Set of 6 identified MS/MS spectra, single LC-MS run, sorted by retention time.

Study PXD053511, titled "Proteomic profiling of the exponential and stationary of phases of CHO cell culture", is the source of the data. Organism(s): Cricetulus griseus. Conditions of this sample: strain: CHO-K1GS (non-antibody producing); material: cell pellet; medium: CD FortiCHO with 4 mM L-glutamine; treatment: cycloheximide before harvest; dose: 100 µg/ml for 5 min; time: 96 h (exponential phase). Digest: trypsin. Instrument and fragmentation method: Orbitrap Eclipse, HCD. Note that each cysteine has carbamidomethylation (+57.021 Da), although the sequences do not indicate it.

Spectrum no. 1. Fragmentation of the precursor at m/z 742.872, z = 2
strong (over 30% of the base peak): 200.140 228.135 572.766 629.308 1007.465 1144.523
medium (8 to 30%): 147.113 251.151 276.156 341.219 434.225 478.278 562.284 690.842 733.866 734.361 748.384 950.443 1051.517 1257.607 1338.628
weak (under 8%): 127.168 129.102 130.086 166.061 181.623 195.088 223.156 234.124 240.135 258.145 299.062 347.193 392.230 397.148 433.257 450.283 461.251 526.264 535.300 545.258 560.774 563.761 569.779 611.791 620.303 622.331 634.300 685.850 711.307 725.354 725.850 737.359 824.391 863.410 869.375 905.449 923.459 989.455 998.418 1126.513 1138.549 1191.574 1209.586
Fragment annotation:
y1 +K 147.113
y2 +E 276.156
y3 +A 347.193
y4 +S 434.225
y5 +Q 562.284
y7 +SV 748.384
y8 +D 863.410
y9 +S 950.443
y10 +G 1007.465
y11 +H 1144.523
y11^2+ 572.766
y12 +I 1257.607
y12^2+ 629.308
y13^2+ +I 685.850
b2 +NI 228.135
b3 +I 341.219
b4 +H 478.278
b5 +G 535.300
b6 +S 622.331
b7 +D 737.359
b8 +S 824.391
b9 +V 923.459
b10 +Q 1051.517
b10^2+ 526.264
b11 +S 1138.549
b11^2+ 569.779
b12 +A 1209.586
b13 +E 1338.628
y1-H2O 129.102
y1-NH3 130.086
y2-H2O 258.145
y5-NH3 545.258
y10-H2O 989.455
y11-H2O 1126.513
y11-H2O^2+ 563.761
y12-H2O^2+ 620.303
b4-NH3 461.251
b9-H2O 905.449
b11-H2O^2+ 560.774
b12-H2O 1191.574
a2 200.140
a4 450.283
p-H2O^2+ 733.866
p-NH3^2+ 734.361
HG internal 195.088
IH-CO internal 223.156
IH internal 251.151
HGSD internal 397.148
Putative peptide: NIIHGSDSVQSAEK
Conf.: 99%
Molecular formula: C61H101N19O24
Order not shown by the fragments: none

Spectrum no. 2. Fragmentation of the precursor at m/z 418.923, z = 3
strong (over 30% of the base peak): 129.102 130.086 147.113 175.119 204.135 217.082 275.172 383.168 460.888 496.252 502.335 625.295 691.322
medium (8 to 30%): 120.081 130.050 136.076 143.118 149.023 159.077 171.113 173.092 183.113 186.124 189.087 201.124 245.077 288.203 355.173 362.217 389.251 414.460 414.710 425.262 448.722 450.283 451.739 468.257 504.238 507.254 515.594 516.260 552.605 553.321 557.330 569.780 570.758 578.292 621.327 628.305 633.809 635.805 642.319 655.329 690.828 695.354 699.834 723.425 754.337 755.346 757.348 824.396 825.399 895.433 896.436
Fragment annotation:
y1 +R 175.119
y2 +L 288.203
y3 +T 389.251
y4 +L 502.335
b2^2+ +KK 129.102
y3-H2O^2+ 186.124
b5-H2O 450.283
Putative peptide: KKGPGEGVLTLR
Conf.: 90%
Molecular formula: C55H99N17O16
Order not shown by the fragments: G3-V8

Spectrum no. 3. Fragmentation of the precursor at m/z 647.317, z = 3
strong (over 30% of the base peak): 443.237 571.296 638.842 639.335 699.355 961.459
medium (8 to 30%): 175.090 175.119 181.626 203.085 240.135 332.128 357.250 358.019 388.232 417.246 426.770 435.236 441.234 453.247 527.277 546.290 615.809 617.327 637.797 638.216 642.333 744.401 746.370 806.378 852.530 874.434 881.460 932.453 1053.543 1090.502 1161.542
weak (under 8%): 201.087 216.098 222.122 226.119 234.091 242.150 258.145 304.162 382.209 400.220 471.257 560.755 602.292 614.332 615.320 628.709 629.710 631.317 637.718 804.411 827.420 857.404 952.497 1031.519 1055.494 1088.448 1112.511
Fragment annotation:
y1 +R 175.119
y5 443.237
y5^2+ 222.122
y7 +GA 571.296
y8 +A 642.333
y9 +G 699.355
y11 +GA 827.420
y15 1055.494
y16 +G 1112.511
y23^2+ 806.378
b3 +GTV 258.145
b5 +AA 400.220
b6 +A 471.257
b3-H2O 240.135
b5-H2O 382.209
b6-H2O 453.247
ASG internal 216.098
GAP internal 226.119
VAA internal 242.150
Putative peptide: GTVAAAASGAAGGGGGGAGAGAPGGGR
Conf.: 90%
Molecular formula: C76H126N30O30
Order not shown by the fragments: G1-V3, A7-A11, G17-A18, G21-A22, P23-G26

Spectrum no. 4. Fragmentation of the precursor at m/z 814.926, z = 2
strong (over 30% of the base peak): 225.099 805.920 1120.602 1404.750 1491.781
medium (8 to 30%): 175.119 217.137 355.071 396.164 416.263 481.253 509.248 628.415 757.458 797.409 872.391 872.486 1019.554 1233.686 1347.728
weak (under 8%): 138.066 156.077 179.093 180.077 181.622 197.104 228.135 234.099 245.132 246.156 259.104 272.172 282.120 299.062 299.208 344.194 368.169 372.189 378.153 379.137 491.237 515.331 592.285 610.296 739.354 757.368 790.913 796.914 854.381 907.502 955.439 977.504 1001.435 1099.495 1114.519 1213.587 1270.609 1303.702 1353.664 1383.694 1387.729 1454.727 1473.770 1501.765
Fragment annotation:
y1 +R 175.119
y2 +A 246.156
y4 +GI 416.263
y5 +V 515.331
y6 +I 628.415
y7 +E 757.458
y8 +D 872.486
y9 +F 1019.554
y10 +T 1120.602
y11 +I 1233.686
y12 +N 1347.728
y13 +G 1404.750
y14 +S 1491.781
b2 +HS 225.099
b3 +G 282.120
b4 +N 396.164
b5 +I 509.248
b6 +T 610.296
b7 +F 757.368
b8 +D 872.391
b9 +E 1001.435
b10 +I 1114.519
b11 +V 1213.587
b12 +G 1270.609
b13 +I 1383.694
b14 +A 1454.727
y13-NH3 1387.729
y14-H2O 1473.770
b4-H2O 378.153
b4-NH3 379.137
b5-H2O 491.237
b6-H2O 592.285
b7-H2O 739.354
b8-H2O 854.381
a2 197.104
a4 368.169
a5 481.253
p-H2O^2+ 805.920
NI internal 228.135
SGN internal 259.104
SGNI internal 372.189
Putative peptide: HSGNITFDEIVGIAR
Conf.: 99%
Molecular formula: C71H113N21O23
Order not shown by the fragments: none

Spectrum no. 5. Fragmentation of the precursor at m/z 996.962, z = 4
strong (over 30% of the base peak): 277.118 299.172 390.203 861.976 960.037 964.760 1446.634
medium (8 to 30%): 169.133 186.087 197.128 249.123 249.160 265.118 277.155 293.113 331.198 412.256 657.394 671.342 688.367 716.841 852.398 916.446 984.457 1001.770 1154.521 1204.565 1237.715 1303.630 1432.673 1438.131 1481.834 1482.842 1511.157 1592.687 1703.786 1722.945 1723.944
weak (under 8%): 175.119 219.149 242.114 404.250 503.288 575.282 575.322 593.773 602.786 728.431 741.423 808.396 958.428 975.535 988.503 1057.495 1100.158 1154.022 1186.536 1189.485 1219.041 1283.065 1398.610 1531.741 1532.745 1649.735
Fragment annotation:
y3 +KEK 404.250
y8 975.535
y14 1703.786
y14^2+ 852.398
y15^2+ +K 916.446
y18^2+ +CEW 1154.022
y20^2+ +EE 1283.065
y23^2+ +PTE 1446.634
y23^3+ 964.760
y24^2+ +E 1511.157
y25^2+ +Y 1592.687
b2 +FE 277.118
b3 +I 390.203
b4 +I 503.288
b6 +NA 688.367
y23-NH3^2+ 1438.131
b6-NH3 671.342
b13-H2O 1531.741
a2 249.123
INA internal 299.172
IINA internal 412.256
y18^2+ 13C 1154.521
b13-H2O 13C 1532.745
Putative peptide: FEIINAIYEPTEEECEWKPDEEEEISEELKEK
Conf.: 90%
Molecular formula: C175H262N38O66S
Order not shown by the fragments: F1-E2, N5-A6, P10-E12, C15-W17, P19-E24, I25-L29, K30-K32
Apparently also in the isolation window: FVPREEGPYEVEVTYDGVPVPGSPFPLEAVAPTKPSK (4+, m/z 997.02): y3 331.198, y6 657.394, y7 728.431, b10 1204.565, y12 1237.715, b11 1303.630, b12 1432.673, y14 1481.834, y17 1722.945

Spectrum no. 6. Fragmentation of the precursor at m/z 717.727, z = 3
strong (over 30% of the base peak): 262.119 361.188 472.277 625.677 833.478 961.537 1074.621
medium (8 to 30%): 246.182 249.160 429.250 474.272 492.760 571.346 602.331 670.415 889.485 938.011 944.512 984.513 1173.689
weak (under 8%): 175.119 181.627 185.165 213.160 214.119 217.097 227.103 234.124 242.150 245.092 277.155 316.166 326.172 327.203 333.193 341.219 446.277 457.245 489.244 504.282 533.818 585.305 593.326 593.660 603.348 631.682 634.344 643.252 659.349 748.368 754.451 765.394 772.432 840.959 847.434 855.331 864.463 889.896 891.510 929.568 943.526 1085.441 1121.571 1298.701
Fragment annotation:
y1 +R 175.119
y5 489.244
y6 +L 602.331
y7 +G 659.349
y8 +L 772.432
y10 +PD 984.513
y10^2+ 492.760
y11 +H 1121.571
y16^2+ 840.959
y17^2+ +P 889.485
y17^3+ 593.326
y18^2+ +P 938.011
y18^3+ 625.677
b2 +LY 277.155
y6-NH3 585.305
a2 249.160
y17^3+ 13C 593.660
Putative peptide: LYPPSVLFLHPDLGLGGAER
Conf.: 90%
Molecular formula: C101H155N25O27
Order not shown by the fragments: L1-Y2, S5-L9, P11-D12, G16-E19
Apparently also in the isolation window: FNVLQYVVPEVK (2+, m/z 717.91): y2 246.182, b2 262.119, b3 361.188, y4 472.277, b4 474.272, y5 571.346, y6 670.415, b6 765.394, y7 833.478, b7 864.463, y8 961.537, y9 1074.621, y10 1173.689